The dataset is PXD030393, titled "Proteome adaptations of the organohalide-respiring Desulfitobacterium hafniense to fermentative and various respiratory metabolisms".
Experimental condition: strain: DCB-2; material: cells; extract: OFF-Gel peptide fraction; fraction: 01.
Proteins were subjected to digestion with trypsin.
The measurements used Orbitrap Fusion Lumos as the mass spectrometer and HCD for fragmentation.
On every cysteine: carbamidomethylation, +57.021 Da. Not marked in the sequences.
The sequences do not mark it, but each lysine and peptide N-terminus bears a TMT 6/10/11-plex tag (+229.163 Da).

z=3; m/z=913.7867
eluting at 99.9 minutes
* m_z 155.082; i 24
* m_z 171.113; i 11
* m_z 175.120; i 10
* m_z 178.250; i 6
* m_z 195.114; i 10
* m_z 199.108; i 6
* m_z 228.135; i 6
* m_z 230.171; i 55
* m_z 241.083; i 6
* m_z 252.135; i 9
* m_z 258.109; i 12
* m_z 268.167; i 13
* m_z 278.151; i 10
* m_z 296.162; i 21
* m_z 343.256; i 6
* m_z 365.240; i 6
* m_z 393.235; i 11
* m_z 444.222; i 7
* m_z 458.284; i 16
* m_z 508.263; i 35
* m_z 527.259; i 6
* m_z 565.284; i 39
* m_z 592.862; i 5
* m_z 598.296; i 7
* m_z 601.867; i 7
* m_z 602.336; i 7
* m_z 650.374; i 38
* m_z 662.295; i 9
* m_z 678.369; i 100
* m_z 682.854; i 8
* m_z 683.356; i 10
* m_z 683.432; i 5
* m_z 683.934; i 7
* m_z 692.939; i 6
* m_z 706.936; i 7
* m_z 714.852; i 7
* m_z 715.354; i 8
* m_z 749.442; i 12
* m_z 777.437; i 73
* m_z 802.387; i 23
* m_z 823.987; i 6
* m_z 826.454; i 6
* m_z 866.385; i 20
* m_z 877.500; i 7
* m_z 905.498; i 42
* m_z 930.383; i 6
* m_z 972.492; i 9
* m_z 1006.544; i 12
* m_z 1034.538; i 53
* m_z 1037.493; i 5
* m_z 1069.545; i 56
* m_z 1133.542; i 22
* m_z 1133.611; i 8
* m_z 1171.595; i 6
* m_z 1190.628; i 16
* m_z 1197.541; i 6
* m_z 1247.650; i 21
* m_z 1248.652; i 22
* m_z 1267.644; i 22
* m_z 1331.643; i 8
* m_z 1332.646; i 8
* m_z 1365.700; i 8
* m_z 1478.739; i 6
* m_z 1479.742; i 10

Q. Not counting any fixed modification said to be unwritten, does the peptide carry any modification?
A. Yes. Present: oxidation on M20 and oxidation on M22.

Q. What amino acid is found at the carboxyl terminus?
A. Arginine [R].

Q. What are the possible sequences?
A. YDGLVQEVGGPPTPGIGFAM(+15.99)GM(+15.99)ER
Estimated probability: 0.99

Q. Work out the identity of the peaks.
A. 155.082 internal GP | 171.113 internal GL | 175.120 y1 | 195.114 internal PP | 199.108 internal PT | 228.135 internal VQ | 230.171 cleaved tag | 252.135 internal GPP | 258.109 internal QE | 268.167 internal PGI | 278.151 internal PPT-H2O | 296.162 internal PPT | 365.240 a1 | 393.235 b1 | 444.222 y4-CH4SO | 508.263 b2 | 565.284 b3 | 650.374 a4 | 662.295 y6-CH4SO | 678.369 b4 | 749.442 a5 | 777.437 b5 | 866.385 y8-CH4SO | 877.500 a6 | 905.498 b6 | 930.383 y8 | 1006.544 a7 | 1034.538 b7 | 1133.542 y11-CH4SO | 1133.611 b8 | 1190.628 b9 | 1197.541 y11 | 1247.650 b10 | 1248.652 b10+i | 1331.643 y13-CH4SO | 1332.646 y13-CH4SO+i